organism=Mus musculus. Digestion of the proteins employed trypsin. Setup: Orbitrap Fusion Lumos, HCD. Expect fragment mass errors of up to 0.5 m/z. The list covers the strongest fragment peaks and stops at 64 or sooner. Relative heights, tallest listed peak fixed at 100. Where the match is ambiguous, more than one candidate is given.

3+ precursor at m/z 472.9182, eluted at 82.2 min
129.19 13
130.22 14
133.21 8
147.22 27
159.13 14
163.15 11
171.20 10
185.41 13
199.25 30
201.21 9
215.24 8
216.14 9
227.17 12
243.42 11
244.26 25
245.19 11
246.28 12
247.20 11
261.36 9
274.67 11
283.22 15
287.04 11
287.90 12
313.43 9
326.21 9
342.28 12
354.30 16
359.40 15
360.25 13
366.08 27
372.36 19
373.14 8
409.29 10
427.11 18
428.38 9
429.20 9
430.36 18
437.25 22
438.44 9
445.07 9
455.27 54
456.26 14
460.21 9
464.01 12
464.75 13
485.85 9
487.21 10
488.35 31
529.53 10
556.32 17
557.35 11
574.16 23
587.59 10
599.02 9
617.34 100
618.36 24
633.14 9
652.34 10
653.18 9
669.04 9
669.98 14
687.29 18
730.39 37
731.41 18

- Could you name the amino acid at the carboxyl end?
  It is lysine (K).

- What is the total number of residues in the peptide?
  Peptide length = 12 residues.

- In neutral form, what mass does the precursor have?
  Computed: 1415.733 Da. Method: (m/z − 1.00728) × 3.

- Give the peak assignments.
  147.22: y1+ +K; 246.28: y2+ +V; 359.40: y3+ +L; 488.35: y4+ +E; 617.34: y5+ +E; 730.39: y6+ +L; 366.08: y6++; 587.59: y10++; 430.36: b3+ +NEW; 487.21: b4+ +G; 574.16: b5+ +S; 687.29: b6+ +L; 216.14: a2+; 244.26: b2+ or b4++; 159.13: imm(W); 618.36: y5+ 13C; 731.41: y6+ 13C

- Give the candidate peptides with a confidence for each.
  NEWGSLLEELVK
Assignment confidence: almost certain, 99%